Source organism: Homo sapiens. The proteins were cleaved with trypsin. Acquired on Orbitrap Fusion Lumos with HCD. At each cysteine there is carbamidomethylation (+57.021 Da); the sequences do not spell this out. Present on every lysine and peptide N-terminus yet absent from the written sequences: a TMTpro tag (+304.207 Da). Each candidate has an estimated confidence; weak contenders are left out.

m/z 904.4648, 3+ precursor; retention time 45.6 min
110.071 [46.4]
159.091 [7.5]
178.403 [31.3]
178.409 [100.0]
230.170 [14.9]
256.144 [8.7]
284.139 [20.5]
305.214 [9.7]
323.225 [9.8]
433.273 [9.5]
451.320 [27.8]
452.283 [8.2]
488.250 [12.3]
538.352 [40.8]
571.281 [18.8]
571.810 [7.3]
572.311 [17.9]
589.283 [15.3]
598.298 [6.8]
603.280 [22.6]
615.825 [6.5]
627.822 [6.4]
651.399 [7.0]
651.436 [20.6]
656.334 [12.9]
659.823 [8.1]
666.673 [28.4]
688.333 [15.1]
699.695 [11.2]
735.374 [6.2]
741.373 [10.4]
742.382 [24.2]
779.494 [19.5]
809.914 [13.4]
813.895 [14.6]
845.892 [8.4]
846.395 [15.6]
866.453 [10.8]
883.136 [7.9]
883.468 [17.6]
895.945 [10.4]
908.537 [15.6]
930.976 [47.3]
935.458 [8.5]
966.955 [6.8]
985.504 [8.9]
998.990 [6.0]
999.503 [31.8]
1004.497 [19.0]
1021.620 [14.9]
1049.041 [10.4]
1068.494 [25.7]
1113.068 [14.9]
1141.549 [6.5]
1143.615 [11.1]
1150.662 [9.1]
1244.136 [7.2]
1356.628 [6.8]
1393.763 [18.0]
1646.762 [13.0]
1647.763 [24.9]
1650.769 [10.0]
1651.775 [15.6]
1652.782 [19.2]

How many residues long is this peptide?
Residue count: 18.

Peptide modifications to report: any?
Yes: oxidation on M3.

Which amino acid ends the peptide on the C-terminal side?
Lysine, symbol K.

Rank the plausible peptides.
QSM[Oxidation]NESAHLGWELEQLSK
Probability: 90%
Competing matches: n/a

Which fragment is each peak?
| m/z | ion |
|---|---|
| 110.071 | imm(H) |
| 159.091 | imm(W) |
| 305.214 | tag ion |
| 433.273 | b1 |
| 451.320 | y1 |
| 538.352 | y2 |
| 603.280 | b8++ |
| 651.436 | y3 |
| 659.823 | b9++ |
| 688.333 | b10++ |
| 779.494 | y4 |
| 845.892 | b12++ |
| 846.395 | b12++ 13C |
| 883.136 | prec-CH4SO+++ |
| 883.468 | prec-CH4SO+++ 13C |
| 908.537 | y5 |
| 966.955 | b14++ |
| 1004.497 | b7-CH4SO |
| 1021.620 | y6 |
| 1068.494 | b7 |
| 1141.549 | b8-CH4SO |
| 1150.662 | y7 |
| 1393.763 | y9 |

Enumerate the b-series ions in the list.
b1, b7, b8, b9, b10, b12 and b14.

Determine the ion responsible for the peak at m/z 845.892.
The peak at m/z 845.892 belongs to b12++, i.e. the first 12 residues (QSMNESAHLGWE), charge 2+.